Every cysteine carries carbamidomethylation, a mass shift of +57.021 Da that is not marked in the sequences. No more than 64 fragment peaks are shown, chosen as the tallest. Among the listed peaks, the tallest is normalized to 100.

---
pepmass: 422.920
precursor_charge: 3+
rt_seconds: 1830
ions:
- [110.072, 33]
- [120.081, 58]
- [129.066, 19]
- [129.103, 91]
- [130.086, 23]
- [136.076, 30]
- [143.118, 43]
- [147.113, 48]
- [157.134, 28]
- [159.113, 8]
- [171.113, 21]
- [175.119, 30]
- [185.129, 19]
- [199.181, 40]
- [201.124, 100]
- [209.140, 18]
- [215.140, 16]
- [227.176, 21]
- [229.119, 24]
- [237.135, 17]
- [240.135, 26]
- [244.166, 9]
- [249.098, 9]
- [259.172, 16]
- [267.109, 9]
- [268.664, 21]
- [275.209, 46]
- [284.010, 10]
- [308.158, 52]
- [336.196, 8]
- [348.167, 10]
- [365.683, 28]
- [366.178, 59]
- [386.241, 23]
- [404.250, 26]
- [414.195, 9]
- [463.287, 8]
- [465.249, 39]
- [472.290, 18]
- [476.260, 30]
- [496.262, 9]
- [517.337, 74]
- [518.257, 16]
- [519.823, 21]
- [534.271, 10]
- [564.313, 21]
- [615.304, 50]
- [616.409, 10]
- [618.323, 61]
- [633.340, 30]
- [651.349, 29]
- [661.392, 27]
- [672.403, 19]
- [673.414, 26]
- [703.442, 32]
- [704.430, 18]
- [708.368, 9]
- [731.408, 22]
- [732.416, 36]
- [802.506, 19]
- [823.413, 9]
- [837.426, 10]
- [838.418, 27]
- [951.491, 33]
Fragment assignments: 147.113 is y1; 275.209 is y2; 404.250 is y3; 517.337 is y4; 259.172 is y4^2; 616.409 is y5; 703.442 is y6; 802.506 is y7; 519.823 is y9^2; 229.119 is b2; 366.178 is b3; 465.249 is b4; 564.313 is b5; 651.349 is b6; 129.103 is y1-H2O; 130.086 is y1-NH3; 386.241 is y3-H2O; 348.167 is b3-H2O; 633.340 is b6-H2O; 732.416 is b7-H2O; 201.124 is a2; 209.140 is internal HV-CO; 237.135 is internal HV; 249.098 is internal EH-H2O; 267.109 is internal EH; 110.072 is imm H
Best hit: VEHVVSVLEKK
P(correct): 0.99
Intensity explained: 49%
Cleavages seen: 9 of 10
Protein match: UDP-glucose:glycoprotein glucosyltransferase 1 (UGGT1, Q9NYU2)
Measured neutral mass: 1265.738 Da

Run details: The sample was prepared from Homo sapiens. Digestion was done with trypsin. Fragmentation mode: HCD.